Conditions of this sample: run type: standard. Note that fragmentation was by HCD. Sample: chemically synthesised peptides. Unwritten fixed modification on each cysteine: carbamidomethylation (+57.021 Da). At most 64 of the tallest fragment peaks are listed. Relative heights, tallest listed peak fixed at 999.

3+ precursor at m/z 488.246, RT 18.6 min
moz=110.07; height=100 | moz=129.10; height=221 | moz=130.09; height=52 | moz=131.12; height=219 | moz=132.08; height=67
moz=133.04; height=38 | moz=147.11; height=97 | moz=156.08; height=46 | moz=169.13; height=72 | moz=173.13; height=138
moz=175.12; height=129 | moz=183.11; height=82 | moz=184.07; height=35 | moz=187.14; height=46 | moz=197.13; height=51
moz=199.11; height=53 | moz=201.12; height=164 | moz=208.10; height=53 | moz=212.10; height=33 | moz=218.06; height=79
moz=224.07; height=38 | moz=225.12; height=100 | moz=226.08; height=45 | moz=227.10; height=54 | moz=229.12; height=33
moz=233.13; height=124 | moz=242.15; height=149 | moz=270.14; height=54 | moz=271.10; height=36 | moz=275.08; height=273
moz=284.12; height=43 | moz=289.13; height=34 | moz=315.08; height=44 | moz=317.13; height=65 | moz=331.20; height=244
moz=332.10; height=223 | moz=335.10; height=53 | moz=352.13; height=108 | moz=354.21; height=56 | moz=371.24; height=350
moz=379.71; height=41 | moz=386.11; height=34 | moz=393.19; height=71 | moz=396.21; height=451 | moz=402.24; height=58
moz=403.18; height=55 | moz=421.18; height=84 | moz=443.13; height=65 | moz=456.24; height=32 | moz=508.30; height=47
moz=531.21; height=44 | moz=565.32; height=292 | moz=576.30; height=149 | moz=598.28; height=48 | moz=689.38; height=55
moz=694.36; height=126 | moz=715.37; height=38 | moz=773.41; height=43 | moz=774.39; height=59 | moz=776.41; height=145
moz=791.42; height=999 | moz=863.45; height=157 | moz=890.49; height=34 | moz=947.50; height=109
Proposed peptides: {"LQNCGVPEGHPVR": "99%"}
Theoretical neutral mass: 1461.7147 Da
Measured neutral mass: 1461.716 Da
Residues the ladder does not order: L1-Q2, N3-C4, P11-V12
Marked peaks: y7 = 791.42 | y7(2+) = 396.21 | y3 = 371.24 | y5 = 565.32 | int NC = 275.08 | int NCG = 332.10 | b2 = 242.15 | y1 = 175.12 | y6 = 694.36 | y9 = 947.50 | imm(H) = 110.07 | b2-NH3 = 225.12 | int PEGH = 421.18 | int CG = 218.06 | int VP-CO = 169.13 | int CGV = 317.13 | y7-NH3 = 774.39 | y3-NH3 = 354.21 | int PE = 227.10 | int PE-CO = 199.11 | int VP = 197.13 | y4 = 508.30 | y7-H2O = 773.41 | int PEG = 284.12 | imm(C(cam)) = 133.04 | y8 = 890.49